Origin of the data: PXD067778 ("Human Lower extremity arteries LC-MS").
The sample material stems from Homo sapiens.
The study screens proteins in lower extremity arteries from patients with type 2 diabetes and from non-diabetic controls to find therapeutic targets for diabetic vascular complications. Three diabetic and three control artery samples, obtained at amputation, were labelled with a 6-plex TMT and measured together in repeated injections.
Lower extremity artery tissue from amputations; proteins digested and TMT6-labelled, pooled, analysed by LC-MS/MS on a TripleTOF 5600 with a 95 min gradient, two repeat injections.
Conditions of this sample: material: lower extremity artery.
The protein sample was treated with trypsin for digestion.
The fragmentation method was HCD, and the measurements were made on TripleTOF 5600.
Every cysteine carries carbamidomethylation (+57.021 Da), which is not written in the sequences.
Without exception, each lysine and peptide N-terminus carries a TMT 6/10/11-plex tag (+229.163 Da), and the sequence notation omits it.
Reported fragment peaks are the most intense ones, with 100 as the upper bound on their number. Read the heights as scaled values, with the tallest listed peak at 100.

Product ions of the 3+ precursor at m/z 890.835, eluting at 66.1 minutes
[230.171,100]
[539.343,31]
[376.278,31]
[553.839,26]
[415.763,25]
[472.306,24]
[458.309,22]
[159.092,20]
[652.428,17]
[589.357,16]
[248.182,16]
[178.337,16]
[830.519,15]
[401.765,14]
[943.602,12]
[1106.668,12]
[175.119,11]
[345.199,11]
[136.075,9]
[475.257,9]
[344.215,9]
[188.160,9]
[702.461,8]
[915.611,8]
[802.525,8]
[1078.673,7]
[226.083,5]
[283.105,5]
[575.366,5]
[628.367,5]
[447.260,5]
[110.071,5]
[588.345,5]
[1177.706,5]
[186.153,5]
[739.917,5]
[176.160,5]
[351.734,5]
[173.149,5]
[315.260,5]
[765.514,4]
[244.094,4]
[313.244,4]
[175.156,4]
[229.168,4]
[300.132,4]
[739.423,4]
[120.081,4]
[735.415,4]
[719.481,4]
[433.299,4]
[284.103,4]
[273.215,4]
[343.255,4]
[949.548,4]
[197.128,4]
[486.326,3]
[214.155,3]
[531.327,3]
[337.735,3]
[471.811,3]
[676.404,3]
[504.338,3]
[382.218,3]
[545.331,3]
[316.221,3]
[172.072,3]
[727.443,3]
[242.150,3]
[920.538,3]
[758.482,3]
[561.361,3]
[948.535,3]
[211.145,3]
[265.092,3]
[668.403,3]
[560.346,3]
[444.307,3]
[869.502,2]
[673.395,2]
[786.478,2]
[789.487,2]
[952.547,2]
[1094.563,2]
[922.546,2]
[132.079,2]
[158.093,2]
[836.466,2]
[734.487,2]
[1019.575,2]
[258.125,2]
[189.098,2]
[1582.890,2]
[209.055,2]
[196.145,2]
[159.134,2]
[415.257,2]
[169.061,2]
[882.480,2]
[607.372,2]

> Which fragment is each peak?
{"y1 +K": 376.278, "y2 +Y": 539.343, "y3 +I": 652.428, "y4 +I": 765.514, "b1 +D": 345.199, "b2 +K": 702.461, "b2++": 351.734, "b3 +Q": 830.519, "b3++": 415.763, "b4 +L": 943.602, "b4++": 472.306, "b5 +Y": 1106.668, "b5++": 553.839, "b6 +A": 1177.706, "b6++": 589.357, "b8++ +WN": 739.423, "y8-H2O++": 588.345, "b5-NH3++": 545.331, "b7-H2O++": 673.395, "a3": 802.525, "a4": 915.611, "a5": 1078.673, "int GN": 172.072, "int QL-CO": 214.155, "int NE-H2O": 226.083, "int QL": 242.150, "int NE": 244.094, "int AW": 258.125, "int GNQ": 300.132, "int KQ": 486.326, "Imm-Y": 136.075, "Imm-W": 159.092, "tag ion": 230.171}

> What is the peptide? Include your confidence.
  DKQLYAWNEGNQIIYK 99%

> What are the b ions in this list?
b1, b2, b3, b4, b5, b6 and b8.

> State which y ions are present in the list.
y1, y2, y3 and y4.